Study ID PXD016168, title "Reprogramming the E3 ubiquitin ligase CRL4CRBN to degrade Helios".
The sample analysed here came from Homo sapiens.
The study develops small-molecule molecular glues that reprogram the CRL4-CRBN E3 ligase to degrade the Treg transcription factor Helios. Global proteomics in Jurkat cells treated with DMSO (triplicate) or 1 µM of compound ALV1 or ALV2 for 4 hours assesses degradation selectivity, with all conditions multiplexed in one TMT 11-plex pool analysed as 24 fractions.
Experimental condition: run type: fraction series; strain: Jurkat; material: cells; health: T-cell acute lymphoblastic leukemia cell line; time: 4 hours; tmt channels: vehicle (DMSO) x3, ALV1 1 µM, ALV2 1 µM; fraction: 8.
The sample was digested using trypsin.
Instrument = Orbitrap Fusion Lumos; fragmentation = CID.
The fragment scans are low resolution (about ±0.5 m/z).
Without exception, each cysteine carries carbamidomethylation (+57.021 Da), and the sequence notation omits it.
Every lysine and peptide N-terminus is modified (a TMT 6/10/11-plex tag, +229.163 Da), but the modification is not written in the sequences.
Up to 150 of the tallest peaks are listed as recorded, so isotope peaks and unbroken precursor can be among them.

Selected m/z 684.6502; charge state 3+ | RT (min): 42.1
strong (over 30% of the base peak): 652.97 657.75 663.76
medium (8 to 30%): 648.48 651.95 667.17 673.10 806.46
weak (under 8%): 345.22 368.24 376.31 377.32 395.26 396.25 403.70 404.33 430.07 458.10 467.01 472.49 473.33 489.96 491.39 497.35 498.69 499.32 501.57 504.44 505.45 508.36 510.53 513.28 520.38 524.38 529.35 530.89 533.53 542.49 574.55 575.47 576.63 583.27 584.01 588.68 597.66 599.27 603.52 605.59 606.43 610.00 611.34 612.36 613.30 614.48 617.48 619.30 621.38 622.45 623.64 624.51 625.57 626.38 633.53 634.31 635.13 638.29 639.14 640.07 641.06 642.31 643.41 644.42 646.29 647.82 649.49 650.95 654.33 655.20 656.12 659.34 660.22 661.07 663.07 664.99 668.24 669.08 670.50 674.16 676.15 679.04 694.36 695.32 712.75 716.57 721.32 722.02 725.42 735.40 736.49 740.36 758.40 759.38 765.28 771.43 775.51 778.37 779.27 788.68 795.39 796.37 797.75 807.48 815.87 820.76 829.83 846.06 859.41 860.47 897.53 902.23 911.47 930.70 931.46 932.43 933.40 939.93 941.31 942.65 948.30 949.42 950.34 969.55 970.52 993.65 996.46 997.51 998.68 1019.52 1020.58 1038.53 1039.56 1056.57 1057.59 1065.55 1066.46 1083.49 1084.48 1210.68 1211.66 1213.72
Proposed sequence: DYINAYSHTM[Oxidation]SEYGR (prob. 99%)
Mods: oxidation on M10
Elemental formula: C86[13C]4H131N22[15N]O30S
Theoretical neutral mass: 2050.9257 Da
Backbone bonds with an ion: 9 of 14
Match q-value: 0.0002
Source protein: Syntaxin-18 (STX18, Q9P2W9)
Location: 73-87
Precursor neutral mass: 2050.929 Da
Residues whose order the peaks leave open: D1-I3, S11-E12, Y13-R15
Fragment matches:
mz,ion
395.26,y3
396.25,y3 isotope
611.34,y5
612.36,y5 isotope
621.38,b3
622.45,b3 isotope
647.82,b9(2+)
659.34,y11(2+)
735.40,b4
758.40,y6
759.38,y6 isotope
806.46,b5
807.48,b5 isotope
859.41,y7
969.55,b6
996.46,y8
1056.57,b7
1083.49,y9